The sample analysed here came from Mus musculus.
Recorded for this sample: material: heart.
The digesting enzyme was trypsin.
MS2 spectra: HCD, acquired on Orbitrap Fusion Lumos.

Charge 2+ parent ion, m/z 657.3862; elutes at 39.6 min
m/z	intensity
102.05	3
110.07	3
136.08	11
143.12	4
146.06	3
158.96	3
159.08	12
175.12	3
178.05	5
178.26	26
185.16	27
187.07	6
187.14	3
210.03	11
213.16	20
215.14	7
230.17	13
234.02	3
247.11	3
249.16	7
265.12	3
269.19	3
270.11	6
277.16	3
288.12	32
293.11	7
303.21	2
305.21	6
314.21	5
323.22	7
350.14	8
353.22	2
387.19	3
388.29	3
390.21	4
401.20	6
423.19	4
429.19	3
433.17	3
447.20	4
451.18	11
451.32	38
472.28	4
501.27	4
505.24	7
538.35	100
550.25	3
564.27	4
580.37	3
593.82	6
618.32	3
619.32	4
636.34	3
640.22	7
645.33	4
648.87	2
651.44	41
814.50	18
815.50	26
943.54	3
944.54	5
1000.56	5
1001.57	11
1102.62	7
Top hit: VLTGEYISK[TMTpro], 0.99
Mods: a TMTpro tag on K9
Formula: C54[13C]7H101N11[15N]2O18
Neutral mass: 1312.758 Da
Annotated peaks:
102.05	3	E immonium
110.07	3	?
136.08	11	Y immonium
143.12	4	?
146.06	3	?
158.96	3	?
159.08	12	int. TG
175.12	3	?
178.05	5	?
178.26	26	?
185.16	27	a2+
187.07	6	int. GE
187.14	3	int. LT-CO
210.03	11	?
213.16	20	b2+
215.14	7	int. LT
230.17	13	?
234.02	3	?
247.11	3	?
249.16	7	int. YI-CO
265.12	3	int. EY-CO
269.19	3	?
270.11	6	int. TGE-H2O
277.16	3	int. YI
288.12	32	int. TGE
293.11	7	int. EY
303.21	2	?
305.21	6	cleaved tag
314.21	5	b3+
323.22	7	?
350.14	8	int. GEY
353.22	2	b4-H2O+
387.19	3	?
388.29	3	?
390.21	4	?
401.20	6	int. LTGE
423.19	4	?
429.19	3	?
433.17	3	?
447.20	4	?
451.18	11	int. TGEY
451.32	38	y1+
472.28	4	y5++
501.27	4	?
505.24	7	?
538.35	100	y2+
550.25	3	?
564.27	4	?
580.37	3	?
593.82	6	?
618.32	3	?
619.32	4	?
636.34	3	?
640.22	7	?
645.33	4	b6-H2O+
648.87	2	p-NH3++
651.44	41	y3+
814.50	18	y4+
815.50	26	?
943.54	3	y5+
944.54	5	?
1000.56	5	y6+
1001.57	11	?
1102.62	7	?